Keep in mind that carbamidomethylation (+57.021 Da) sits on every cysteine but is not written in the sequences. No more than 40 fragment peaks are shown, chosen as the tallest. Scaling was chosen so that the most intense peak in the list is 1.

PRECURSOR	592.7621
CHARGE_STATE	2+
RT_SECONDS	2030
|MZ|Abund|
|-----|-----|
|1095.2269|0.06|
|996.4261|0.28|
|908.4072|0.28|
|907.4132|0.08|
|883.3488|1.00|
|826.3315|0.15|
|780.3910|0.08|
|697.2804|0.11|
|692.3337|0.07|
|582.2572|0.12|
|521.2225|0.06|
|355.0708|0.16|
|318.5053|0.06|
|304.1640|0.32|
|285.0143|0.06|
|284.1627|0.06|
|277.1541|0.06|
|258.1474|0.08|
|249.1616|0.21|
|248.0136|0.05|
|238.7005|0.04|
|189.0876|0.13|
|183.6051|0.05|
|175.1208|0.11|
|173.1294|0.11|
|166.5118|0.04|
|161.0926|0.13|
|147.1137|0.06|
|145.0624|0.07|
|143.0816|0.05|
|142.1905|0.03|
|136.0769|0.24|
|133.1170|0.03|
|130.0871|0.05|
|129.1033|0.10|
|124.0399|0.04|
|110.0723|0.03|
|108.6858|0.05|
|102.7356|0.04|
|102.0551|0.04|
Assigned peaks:
175.1208	y(1)
304.1640	y(2)
582.2572	y(4)
697.2804	y(5)
826.3315	y(6)
883.3488	y(7)
996.4261	y(8)
189.0876	b(2)
284.1627	b(3)-H2O
161.0926	a(2)
258.1474	internal-SIG
102.0551	E immonium
136.0769	Y immonium
What it could be: {"TSIGEDYDER": 0.99}
Modified residues: none; Error: +8.7 ppm; Bonds covered: 7 of 9; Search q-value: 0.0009; Termini: one end was not made by the enzyme; Order not fixed by the main ion series: T1-S2, Y7-D8

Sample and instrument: The sample was sourced from Homo sapiens. The sample: strain: RKO; material: cell lysate; health: colorectal cancer; treatment: glyceraldehyde 3-phosphate. Digestion: trypsin. MS instrument: Orbitrap Fusion Lumos | fragmentation: HCD.